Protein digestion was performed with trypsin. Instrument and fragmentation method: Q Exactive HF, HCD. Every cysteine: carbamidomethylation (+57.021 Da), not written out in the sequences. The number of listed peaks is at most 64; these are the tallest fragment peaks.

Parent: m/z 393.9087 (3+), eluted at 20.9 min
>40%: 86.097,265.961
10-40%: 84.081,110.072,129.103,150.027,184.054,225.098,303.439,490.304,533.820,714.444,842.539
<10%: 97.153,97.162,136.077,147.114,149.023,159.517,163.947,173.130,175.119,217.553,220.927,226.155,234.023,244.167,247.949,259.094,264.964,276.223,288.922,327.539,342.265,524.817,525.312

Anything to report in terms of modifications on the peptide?
Modifications to report: none.

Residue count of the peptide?
The peptide has 9 residues.

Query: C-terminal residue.
K = lysine.

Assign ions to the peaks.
[(147.11, "y1"), (244.17, "y2"), (714.44, "y5"), (842.54, "y6"), (490.30, "y7++"), (533.82, "y8++"), (129.10, "y1-H2O"), (226.16, "y2-H2O"), (524.82, "y8-H2O++"), (173.13, "a2"), (84.08, "immonium K-NH3"), (86.10, "immonium L/I"), (110.07, "immonium H")]

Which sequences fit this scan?
LSHKWRKPK
Confidence in the match: near certain

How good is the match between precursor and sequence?
+0.5 ppm, based on a calculated m/z of 393.9085.

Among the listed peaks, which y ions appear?
y1, y2, y5, y6, y7 and y8.